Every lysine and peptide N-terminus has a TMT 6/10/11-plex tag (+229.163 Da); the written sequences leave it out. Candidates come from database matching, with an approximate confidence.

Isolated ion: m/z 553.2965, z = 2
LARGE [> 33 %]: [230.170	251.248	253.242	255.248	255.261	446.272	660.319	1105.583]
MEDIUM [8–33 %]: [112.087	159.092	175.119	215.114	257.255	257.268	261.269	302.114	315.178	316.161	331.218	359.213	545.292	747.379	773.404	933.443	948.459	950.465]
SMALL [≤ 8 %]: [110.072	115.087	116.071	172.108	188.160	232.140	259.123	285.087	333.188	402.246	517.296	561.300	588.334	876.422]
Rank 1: EWDITGR (99%)
PTMs: only the fixed ones
Elemental formula: C46[13C]4H77N12[15N]O15
Error: +1.6 ppm
Cleavages seen: 6 of 6
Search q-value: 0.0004
Neutral mass: 1104.578 Da
Residues the ladder does not order: none
Peak assignments:
* 112.087 = immonium R-NH3
* 159.092 = immonium W
* 175.119 = y1
* 215.114 = y2-NH3
* 230.170 = whole tag
* 232.140 = y2
* 302.114 = internal WD
* 315.178 = y3-H2O
* 316.161 = y3-NH3
* 331.218 = a1
* 333.188 = y3
* 359.213 = b1
* 446.272 = y4
* 517.296 = a2
* 545.292 = b2
* 561.300 = y5
* 660.319 = b3
* 747.379 = y6
* 773.404 = b4
* 1105.583 = parent

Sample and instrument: Organism(s): Lathyrus oleraceus subsp. oleraceus. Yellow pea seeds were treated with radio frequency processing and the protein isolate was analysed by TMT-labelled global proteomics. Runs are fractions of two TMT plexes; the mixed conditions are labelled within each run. Experimental condition: material: seed protein isolate. Enzyme used for proteolysis: trypsin. Instrument for these spectra: Q Exactive.